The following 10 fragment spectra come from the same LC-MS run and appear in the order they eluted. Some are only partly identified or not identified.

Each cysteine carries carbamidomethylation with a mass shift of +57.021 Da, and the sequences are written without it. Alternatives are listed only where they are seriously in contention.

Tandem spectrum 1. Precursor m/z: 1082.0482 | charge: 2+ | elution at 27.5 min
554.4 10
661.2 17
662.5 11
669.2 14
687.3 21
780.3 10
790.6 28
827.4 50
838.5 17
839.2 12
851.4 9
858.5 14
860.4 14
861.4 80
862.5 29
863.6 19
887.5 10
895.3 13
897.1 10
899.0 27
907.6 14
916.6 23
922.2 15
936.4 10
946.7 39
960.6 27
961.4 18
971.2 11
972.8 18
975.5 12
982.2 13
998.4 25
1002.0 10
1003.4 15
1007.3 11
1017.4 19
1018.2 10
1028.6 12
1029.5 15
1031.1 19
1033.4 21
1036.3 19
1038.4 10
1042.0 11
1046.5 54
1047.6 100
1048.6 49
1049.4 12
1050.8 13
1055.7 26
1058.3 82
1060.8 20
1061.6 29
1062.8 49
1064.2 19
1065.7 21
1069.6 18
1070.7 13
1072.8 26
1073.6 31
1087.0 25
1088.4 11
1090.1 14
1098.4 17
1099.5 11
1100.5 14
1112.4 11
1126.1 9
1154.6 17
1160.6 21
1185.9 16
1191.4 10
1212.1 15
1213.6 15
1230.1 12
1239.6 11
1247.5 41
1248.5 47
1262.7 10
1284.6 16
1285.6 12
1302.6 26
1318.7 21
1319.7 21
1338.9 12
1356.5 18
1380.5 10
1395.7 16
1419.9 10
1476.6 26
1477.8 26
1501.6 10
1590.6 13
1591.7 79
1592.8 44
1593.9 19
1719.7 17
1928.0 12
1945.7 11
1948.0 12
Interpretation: LSATAQN(deam)GTASLSVAENTEVAK 98%
Fragment matches:
661.2	y6
861.4	y8
960.6	y9
1047.6	y10
1160.6	y11
1247.5	y12
1318.7	y13
1419.9	y14
1476.6	y15
1591.7	y16
1719.7	y17
860.4	y17^2
946.7	y19^2
982.2	y20^2
687.3	b7
1003.4	b11
1302.6	b14
1029.5	y10-H2O
669.2	b7-H2O
827.4	b9-H2O
1098.4	b12-H2O
1284.6	b14-H2O
862.5	y8 M+1
961.4	y9 M+1
1048.6	y10 M+1
1319.7	y13 M+1
1592.8	y16 M+1

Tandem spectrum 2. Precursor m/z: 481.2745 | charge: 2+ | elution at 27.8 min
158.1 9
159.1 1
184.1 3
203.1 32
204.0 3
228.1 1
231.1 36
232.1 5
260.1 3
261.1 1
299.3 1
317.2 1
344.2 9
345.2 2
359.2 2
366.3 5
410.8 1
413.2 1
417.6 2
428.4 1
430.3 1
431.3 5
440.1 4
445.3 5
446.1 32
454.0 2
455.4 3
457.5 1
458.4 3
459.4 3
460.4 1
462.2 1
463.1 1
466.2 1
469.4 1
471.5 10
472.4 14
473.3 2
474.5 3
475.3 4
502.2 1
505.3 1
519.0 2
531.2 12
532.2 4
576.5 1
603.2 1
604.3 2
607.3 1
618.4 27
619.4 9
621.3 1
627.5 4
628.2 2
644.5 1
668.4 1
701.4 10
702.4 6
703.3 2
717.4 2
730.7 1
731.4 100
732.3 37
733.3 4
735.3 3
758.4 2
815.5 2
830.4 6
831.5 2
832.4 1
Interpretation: MVISGN(deam)VLK 95%
Taxon: Eubacterium limosum
Fragment matches:
260.1	y2
531.2	y5
618.4	y6
731.4	y7
366.3	y7^2
830.4	y8
231.1	b2
344.2	b3
431.3	b4
702.4	b7
203.1	a2
472.4	parent-H2O^2
532.2	y5 M+1
619.4	y6 M+1
703.3	b7 M+1
732.3	y7 M+1
831.5	y8 M+1

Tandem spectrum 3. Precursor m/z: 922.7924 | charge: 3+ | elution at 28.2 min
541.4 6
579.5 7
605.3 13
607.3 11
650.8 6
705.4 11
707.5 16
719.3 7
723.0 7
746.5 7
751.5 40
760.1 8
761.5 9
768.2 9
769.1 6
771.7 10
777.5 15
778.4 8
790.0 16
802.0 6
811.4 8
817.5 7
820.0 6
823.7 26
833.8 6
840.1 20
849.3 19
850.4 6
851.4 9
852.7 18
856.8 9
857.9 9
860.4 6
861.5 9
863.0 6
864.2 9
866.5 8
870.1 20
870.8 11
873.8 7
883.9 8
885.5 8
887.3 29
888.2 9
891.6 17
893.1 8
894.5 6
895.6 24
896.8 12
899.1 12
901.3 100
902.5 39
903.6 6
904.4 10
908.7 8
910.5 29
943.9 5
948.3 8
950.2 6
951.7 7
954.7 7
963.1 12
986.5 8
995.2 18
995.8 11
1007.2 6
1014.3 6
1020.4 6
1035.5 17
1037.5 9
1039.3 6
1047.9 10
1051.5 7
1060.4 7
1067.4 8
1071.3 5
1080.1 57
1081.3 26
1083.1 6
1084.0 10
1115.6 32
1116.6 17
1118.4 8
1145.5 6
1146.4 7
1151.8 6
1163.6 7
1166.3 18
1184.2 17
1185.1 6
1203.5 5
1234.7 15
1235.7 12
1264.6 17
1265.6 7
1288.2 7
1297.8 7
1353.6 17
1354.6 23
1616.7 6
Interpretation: IALTHAGISVGEDGGSHQSVEDVALM(ox)R as its M+1 isotope 99%
Fragment matches:
605.3	y5
849.3	y7
948.3	y8
1035.5	y9
1163.6	y10
650.8	y11^2
723.0	y13^2
751.5	y14^2
1616.7	y15
995.2	y19^2
1051.5	y20^2
1080.1	y21^2
1115.6	y22^2
1184.2	y23^2
790.0	y23^3
1234.7	y24^2
607.3	b6
777.5	b8
1264.6	b13
802.0	b17^2
1166.3	b24^2
1145.5	y10-H2O
778.4	b8 M+1
850.4	y7 M+1
1265.6	b13 M+1

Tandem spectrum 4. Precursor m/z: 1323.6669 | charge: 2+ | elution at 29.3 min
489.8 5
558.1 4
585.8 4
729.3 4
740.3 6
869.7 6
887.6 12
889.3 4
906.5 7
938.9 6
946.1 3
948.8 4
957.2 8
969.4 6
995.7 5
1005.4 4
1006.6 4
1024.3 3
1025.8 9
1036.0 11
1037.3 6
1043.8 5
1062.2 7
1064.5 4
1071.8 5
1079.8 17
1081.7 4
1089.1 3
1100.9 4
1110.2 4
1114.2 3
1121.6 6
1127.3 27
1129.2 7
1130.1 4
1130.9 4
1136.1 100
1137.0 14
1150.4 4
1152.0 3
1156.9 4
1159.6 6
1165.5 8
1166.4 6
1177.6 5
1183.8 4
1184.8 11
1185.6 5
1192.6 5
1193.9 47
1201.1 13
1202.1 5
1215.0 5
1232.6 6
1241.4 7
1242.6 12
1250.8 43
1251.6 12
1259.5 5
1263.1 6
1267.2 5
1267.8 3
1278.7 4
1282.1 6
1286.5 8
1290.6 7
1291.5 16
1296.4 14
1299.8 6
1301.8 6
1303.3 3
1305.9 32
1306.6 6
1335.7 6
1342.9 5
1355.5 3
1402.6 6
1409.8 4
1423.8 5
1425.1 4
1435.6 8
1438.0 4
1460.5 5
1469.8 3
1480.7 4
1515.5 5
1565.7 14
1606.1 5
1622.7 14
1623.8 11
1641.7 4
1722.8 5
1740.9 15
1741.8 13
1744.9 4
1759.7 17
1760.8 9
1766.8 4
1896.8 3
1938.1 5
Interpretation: LFN(deam)SISSHHGLQFTAVNTSDTAAVK 98%
Fragment matches:
906.5	y9
1005.4	y10
1565.7	y15
1622.7	y16
1759.7	y17
1896.8	y18
1036.0	y20^2
1136.1	y22^2
1193.9	y23^2
887.6	b8
1024.3	b9
1469.8	b13
1641.7	b15
1740.9	b16
1079.8	b20^2
1165.5	b22^2
1201.1	b23^2
1250.8	b24^2
889.3	y9-NH3
1159.6	y12-H2O
1306.6	y13-H2O
1435.6	y14-NH3
558.1	b5-H2O
1064.5	b10-NH3
1722.8	b16-H2O
1741.8	b16 M+1
1760.8	y17 M+1

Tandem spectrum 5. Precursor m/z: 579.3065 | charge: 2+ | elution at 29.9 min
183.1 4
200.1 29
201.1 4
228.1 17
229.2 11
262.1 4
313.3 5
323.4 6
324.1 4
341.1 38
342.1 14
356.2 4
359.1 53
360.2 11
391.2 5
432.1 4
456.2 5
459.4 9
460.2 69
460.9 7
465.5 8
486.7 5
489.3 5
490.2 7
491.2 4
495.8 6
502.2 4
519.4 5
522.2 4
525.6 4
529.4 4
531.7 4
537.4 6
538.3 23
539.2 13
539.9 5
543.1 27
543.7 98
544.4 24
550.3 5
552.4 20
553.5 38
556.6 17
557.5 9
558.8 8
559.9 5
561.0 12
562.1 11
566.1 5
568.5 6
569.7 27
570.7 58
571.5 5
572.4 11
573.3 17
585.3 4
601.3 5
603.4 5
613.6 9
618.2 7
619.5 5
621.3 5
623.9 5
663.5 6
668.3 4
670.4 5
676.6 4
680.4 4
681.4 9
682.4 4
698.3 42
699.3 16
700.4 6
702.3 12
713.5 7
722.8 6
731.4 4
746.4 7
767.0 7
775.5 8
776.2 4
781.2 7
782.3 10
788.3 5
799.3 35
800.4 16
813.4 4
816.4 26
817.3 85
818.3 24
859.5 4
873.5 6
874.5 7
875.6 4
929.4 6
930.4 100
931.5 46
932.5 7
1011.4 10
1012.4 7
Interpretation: NLIN(deam)EITPDK 99%
Fragment matches:
262.1	y2
359.1	y3
460.2	y4
573.3	y5
702.3	y6
817.3	y7
930.4	y8
228.1	b2
341.1	b3
456.2	b4
585.3	b5
698.3	b6
799.3	b7
1011.4	b9
324.1	b3-NH3
782.3	b7-NH3
200.1	a2
313.3	a3
360.2	y3 M+1
699.3	b6 M+1
818.3	y7 M+1
931.5	y8 M+1
1012.4	b9 M+1

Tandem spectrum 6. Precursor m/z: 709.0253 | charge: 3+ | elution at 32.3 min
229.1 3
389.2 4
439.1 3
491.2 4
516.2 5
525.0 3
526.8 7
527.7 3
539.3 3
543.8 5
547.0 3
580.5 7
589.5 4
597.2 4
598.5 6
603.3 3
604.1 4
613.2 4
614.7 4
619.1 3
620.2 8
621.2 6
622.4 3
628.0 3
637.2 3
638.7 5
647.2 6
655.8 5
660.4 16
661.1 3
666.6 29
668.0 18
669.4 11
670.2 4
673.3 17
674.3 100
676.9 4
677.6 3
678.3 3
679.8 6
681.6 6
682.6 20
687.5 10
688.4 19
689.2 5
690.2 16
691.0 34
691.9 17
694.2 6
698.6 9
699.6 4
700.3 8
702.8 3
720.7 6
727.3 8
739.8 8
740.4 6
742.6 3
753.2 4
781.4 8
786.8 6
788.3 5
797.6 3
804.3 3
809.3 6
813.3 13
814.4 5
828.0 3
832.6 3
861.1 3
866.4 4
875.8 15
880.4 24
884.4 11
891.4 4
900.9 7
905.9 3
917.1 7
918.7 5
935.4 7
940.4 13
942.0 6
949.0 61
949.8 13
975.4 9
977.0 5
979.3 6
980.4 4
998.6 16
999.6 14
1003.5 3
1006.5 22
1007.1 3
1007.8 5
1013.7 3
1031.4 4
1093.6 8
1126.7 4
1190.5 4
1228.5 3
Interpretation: KYNFDLVVNFAAESHVDR as its M+1 isotope 99%
Taxon: Eubacterium limosum
Fragment matches:
613.2	y5
813.3	y7
884.4	y8
1031.4	y9
516.2	y9^2
998.6	y17^2
668.0	b5
781.4	b6
880.4	b7
979.3	b8
1093.6	b9
975.4	b17^2
814.4	y7 M+1
980.4	b8 M+1

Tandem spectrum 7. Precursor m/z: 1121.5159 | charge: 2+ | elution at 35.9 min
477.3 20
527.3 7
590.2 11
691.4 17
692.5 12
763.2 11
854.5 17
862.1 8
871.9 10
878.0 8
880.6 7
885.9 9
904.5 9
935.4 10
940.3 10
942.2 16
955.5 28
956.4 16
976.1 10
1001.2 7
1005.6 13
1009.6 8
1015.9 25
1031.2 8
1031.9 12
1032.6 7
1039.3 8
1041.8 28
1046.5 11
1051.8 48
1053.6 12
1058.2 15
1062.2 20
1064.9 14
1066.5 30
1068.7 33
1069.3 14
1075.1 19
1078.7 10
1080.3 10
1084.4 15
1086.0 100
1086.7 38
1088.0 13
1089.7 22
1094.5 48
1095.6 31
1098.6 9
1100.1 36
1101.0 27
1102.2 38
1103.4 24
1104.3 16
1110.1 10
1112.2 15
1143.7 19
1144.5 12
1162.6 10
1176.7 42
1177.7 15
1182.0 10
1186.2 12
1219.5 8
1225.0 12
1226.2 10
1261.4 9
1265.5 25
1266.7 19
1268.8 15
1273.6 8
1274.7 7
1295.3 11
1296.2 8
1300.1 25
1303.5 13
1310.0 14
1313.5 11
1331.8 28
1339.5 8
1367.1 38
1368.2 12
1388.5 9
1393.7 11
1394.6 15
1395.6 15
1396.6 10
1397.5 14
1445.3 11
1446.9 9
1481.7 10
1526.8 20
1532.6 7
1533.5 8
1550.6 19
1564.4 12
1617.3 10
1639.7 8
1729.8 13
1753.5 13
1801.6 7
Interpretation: MENLNNMEYFTYTIGSVSK as its M+1 isotope 98%
Taxon: Eubacterium limosum
Fragment matches:
477.3	y5
590.2	y6
691.4	y7
854.5	y8
955.5	y9
1102.2	y10
1265.5	y11
1394.6	y12
1639.7	y14
1550.6	b12
1532.6	b12-H2O
1533.5	b12-NH3
1112.2	parent-H2O^2
956.4	y9 M+1
1266.7	y11 M+1
1395.6	y12 M+1

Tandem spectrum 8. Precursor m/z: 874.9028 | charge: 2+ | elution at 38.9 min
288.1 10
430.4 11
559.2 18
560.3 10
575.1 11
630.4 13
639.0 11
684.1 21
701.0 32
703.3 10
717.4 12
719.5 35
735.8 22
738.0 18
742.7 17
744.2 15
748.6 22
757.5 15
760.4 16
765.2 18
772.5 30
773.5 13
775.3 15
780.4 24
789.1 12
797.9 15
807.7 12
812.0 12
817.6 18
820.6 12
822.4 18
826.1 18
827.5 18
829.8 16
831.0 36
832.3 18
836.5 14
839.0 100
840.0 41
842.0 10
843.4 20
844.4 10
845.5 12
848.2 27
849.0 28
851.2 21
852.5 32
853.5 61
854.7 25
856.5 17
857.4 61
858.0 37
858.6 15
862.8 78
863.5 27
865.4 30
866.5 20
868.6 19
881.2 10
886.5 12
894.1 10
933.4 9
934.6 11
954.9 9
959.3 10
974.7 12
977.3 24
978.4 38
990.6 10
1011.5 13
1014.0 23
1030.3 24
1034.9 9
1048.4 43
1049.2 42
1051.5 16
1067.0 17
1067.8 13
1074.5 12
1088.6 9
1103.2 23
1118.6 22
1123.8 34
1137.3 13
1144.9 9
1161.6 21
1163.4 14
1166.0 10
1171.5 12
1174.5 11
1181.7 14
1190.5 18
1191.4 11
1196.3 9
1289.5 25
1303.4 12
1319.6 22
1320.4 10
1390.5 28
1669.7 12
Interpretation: no confident match

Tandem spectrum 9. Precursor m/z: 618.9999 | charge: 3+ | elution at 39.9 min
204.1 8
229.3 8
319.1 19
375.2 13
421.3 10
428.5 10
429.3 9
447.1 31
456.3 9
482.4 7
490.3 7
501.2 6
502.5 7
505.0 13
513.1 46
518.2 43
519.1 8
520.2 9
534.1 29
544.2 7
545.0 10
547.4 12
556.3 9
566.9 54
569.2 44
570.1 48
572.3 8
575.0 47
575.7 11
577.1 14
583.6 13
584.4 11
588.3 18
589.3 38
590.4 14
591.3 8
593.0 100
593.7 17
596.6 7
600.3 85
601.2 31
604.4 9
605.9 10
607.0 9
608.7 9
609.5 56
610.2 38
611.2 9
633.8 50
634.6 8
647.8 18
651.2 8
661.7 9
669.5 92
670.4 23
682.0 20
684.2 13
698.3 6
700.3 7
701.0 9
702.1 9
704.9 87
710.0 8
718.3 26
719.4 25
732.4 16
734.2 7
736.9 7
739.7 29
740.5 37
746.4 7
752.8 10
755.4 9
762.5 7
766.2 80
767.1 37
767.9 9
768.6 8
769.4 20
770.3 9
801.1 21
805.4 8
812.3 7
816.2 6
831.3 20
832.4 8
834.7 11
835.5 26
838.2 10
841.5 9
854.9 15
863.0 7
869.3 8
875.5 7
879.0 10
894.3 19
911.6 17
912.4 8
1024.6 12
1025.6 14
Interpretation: VSGDSPIIAALIEAAQN(deam)GK 98%
Taxon: Eubacterium limosum
Fragment matches:
204.1	y2
319.1	y3
447.1	y4
518.2	y5
589.3	y6
718.3	y7
831.3	y8
600.3	y12^2
769.4	b8
456.3	b10^2
1024.6	b11
513.1	b11^2
569.2	b12^2
633.8	b13^2
669.5	b14^2
704.9	b15^2
854.9	b18^2
501.2	y5-NH3
572.3	y6-NH3
700.3	y7-H2O
519.1	y5 M+1
590.4	y6 M+1
770.3	b8 M+1
832.4	y8 M+1

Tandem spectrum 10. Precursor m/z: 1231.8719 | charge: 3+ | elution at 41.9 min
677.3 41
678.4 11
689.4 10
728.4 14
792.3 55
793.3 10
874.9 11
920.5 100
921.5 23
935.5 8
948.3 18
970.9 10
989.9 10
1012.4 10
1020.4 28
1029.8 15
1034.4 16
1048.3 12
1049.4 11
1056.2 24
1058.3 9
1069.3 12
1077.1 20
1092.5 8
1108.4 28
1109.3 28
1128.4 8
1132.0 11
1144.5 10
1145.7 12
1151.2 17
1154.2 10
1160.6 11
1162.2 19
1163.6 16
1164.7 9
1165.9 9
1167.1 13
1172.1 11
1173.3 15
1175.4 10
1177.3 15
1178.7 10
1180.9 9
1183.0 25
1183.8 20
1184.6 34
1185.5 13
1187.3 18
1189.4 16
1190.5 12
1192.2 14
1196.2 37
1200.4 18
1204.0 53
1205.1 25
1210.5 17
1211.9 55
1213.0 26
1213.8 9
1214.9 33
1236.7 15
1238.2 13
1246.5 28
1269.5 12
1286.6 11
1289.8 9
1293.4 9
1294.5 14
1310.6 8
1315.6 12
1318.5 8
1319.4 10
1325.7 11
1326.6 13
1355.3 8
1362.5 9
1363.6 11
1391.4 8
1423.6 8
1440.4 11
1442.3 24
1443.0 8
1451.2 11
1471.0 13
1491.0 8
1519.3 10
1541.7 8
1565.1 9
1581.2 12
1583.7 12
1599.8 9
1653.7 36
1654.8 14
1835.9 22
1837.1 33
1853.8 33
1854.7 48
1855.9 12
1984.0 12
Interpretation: TENFDALEEYLNTITVEECAEICGVDPEEM(ox)R as its M+1 isotope 85%
Fragment matches:
677.3	y5
792.3	y6
948.3	y8
1108.4	y9
920.5	y15^2
1020.4	y17^2
1077.1	y18^2
1184.6	y20^2
1653.7	b14
1853.8	b16
1172.1	b20^2
1236.7	b21^2
1451.2	b25^2
1128.4	b19-NH3^2
678.4	y5 M+1
793.3	y6 M+1
1654.8	b14 M+1

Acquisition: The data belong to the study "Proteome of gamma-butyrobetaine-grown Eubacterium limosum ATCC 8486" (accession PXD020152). Biological source: Eubacterium limosum. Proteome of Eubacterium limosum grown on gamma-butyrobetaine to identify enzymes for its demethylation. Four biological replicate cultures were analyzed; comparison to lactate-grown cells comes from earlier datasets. Cells lysed (RIPA, urea/thiourea), TCA precipitated, reduced, alkylated, trypsin digested; online 2D LC (high-pH C18 in 8 fractions, then low-pH C18) on Orbitrap Fusion, data-dependent MS/MS. Experimental condition: strain: ATCC 8486; genome: CP019962.1; material: cells; treatment: gamma-butyrobetaine as growth substrate; dose: 50 mM; medium: defined anaerobic low salt medium. The protease here was trypsin. Analysis was carried out on Orbitrap Fusion. Fragment tolerance: 0.5 m/z.